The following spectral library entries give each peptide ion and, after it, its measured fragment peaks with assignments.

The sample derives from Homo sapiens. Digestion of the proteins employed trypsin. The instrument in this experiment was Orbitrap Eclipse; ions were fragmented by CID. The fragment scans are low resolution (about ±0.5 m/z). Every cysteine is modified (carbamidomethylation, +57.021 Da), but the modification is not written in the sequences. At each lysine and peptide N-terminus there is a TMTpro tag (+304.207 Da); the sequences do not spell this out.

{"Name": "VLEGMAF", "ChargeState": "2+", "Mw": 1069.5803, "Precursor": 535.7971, "peakList": {"166.06": [0.02, "y1"],"237.09": [0.06, "y2"],"376.17": 0.01,"377.13": 0.02,"379.88": 0.01,"404.13": [0.07, "b1"],"405.15": 0.19,"417.82": 0.19,"421.29": 0.02,"425.14": 0.01,"445.08": 0.03,"451.33": 0.01,"453.26": 1.00,"491.15": 0.01,"503.13": 0.01,"508.17": 0.03,"517.30": [0.02, "b2"],"518.05": 0.06,"519.11": 0.03,"526.75": [0.08, "precursor-H2O^2"],"554.12": 0.01,"646.34": [0.02, "b3"],"667.23": 0.01,"703.36": [0.04, "b4"],"758.45": 0.02,"759.41": 0.01,"834.44": [0.20, "b5"],"835.41": [0.04, "b5+i"],"905.46": [0.08, "b6"],"906.42": [0.02, "b6+i"]}}
Confidence: 0.99

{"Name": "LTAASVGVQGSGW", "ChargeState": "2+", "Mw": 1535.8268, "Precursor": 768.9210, "peakList": {"388.22": [0.13, "y4-H2O"],"404.31": 0.09,"406.18": [0.21, "y4"],"418.33": [0.10, "b1"],"451.34": 0.25,"452.55": 0.12,"502.39": 0.25,"516.23": [0.13, "y5-H2O"],"517.30": 0.11,"534.26": [0.60, "y5"],"566.42": 0.09,"570.32": 0.14,"590.41": [0.12, "b3"],"594.91": 0.38,"604.37": 0.09,"624.47": 0.11,"629.34": 0.10,"635.87": 0.18,"638.52": 0.67,"649.13": 0.11,"657.95": 0.79,"661.48": [0.50, "b4"],"662.43": [0.10, "b4+i"],"666.77": 0.20,"667.45": 0.13,"668.66": 0.12,"669.55": 0.08,"679.48": 0.13,"690.35": [0.95, "y7"],"691.37": [0.13, "y7+i"],"723.58": 0.10,"724.50": 0.09,"729.33": 0.09,"736.16": 0.13,"737.69": 0.11,"740.47": 0.14,"742.37": 0.09,"745.58": 0.09,"747.23": 0.11,"748.40": [0.30, "b5"],"749.56": [0.12, "b5+i"],"751.03": 0.87,"752.23": 0.15,"757.14": 0.09,"759.80": 0.30,"760.42": 0.09,"789.39": [0.22, "y8"],"790.56": [0.10, "y8+i"],"807.47": 0.08,"813.61": 0.10,"820.69": 0.10,"829.53": [0.19, "b6-H2O"],"847.55": [1.00, "b6"],"848.62": [0.18, "b6+i"],"876.42": [0.35, "y9"],"904.57": [0.15, "b7"],"928.18": 0.13,"947.45": [0.09, "y10"],"1003.64": [0.97, "b8"],"1004.62": [0.23, "b8+i"],"1119.50": [0.13, "y12"],"1131.64": [0.63, "b9"],"1132.64": [0.17, "b9+i"],"1188.68": [0.11, "b10"]}}
Confidence: 0.99

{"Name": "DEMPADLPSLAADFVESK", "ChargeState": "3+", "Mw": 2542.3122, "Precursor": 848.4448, "peakList": {"395.77": 0.13,"451.34": [0.40, "y1"],"452.36": [0.09, "y1+i"],"502.33": 0.13,"538.38": [0.48, "y2"],"539.31": [0.08, "y2+i"],"555.28": 0.11,"580.30": 0.10,"631.42": 0.08,"649.35": [0.11, "y3-H2O"],"667.40": [0.60, "y3"],"668.39": [0.11, "y3+i"],"677.48": 0.15,"678.51": [0.24, "b10-H2O^2"],"680.30": [0.25, "b3"],"681.25": [0.08, "b3+i"],"687.42": [0.09, "b10^2"],"702.34": 0.08,"723.06": [0.42, "b11^2"],"733.52": 0.19,"734.45": 0.11,"735.41": 0.13,"749.48": 0.11,"758.28": [0.26, "b12^2"],"758.94": 0.08,"760.53": 0.10,"766.45": [0.23, "y4"],"781.66": 0.07,"782.67": 0.09,"790.45": 0.12,"791.56": 0.08,"801.47": 0.08,"804.44": 0.07,"808.38": 0.11,"815.73": 0.14,"816.44": 0.07,"820.46": [0.11, "a5"],"830.44": [0.33, "b5-H2O"],"831.43": [0.09, "b5-H2O+i"],"832.42": 0.11,"836.42": 0.07,"889.56": [0.60, "b14^2"],"890.51": 0.09,"904.94": 0.21,"905.66": 0.08,"913.58": [0.10, "y5"],"930.36": 0.13,"931.38": 0.07,"939.13": [1.00, "b15^2"],"940.18": 0.10,"947.63": 0.11,"963.43": [0.10, "b6"],"1003.70": [0.18, "b16^2"],"1017.49": 0.08,"1028.58": [0.13, "y6"],"1047.16": [0.31, "b17^2"],"1076.46": [0.54, "b7"],"1077.42": [0.17, "b7+i"],"1099.63": [0.07, "y7"],"1373.65": [0.13, "b10"],"1374.64": [0.07, "b10+i"],"1444.77": [0.07, "b11"],"1465.72": 0.12,"1466.70": 0.08}}
Confidence: 0.99

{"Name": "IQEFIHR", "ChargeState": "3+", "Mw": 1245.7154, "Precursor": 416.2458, "peakList": {"120.14": [0.10, "immonium F"],"156.71": [0.05, "y2^2"],"175.17": [0.18, "y1"],"195.75": 0.19,"213.18": [0.10, "y3^2"],"233.19": 0.05,"241.11": 0.09,"258.12": 0.06,"273.81": 0.22,"286.81": [0.44, "y4^2"],"294.29": 0.05,"304.26": 0.06,"305.24": 0.24,"312.22": [0.66, "y2"],"313.17": 0.07,"322.30": 0.07,"323.17": 0.05,"327.97": 0.11,"338.27": 0.20,"342.29": [0.24, "y5-H2O^2"],"351.02": 0.09,"359.57": 0.09,"365.94": 0.13,"374.48": 0.13,"380.41": 0.05,"388.37": 0.14,"389.48": 0.10,"390.32": [0.53, "a1"],"391.53": 0.18,"397.46": 0.15,"398.23": 0.27,"399.12": 0.15,"402.30": 0.07,"404.66": 0.35,"406.56": 0.36,"407.38": 0.39,"410.26": [0.15, "precursor-H2O^3"],"425.27": [0.80, "y3"],"426.20": [0.14, "y3+i"],"435.34": 0.24,"451.31": 0.11,"489.37": 0.05,"508.33": 0.13,"509.37": 0.13,"510.34": 0.05,"536.89": [0.32, "b6^2"],"544.08": 0.05,"545.42": 0.18,"546.40": [0.64, "b2"],"547.38": [0.11, "b2+i"],"572.34": [0.82, "y4"],"573.36": [0.21, "y4+i"],"658.38": [0.13, "b3-NH3"],"674.41": 0.07,"675.40": [1.00, "b3"],"676.39": [0.18, "b3+i"],"683.41": [0.07, "y5-H2O"],"701.36": [0.59, "y5"],"702.37": [0.16, "y5+i"],"718.40": 0.09,"805.46": [0.07, "b4-NH3"],"822.47": [0.21, "b4"],"823.53": [0.06, "b4+i"],"935.54": [0.07, "b5"]}}
Confidence: 0.98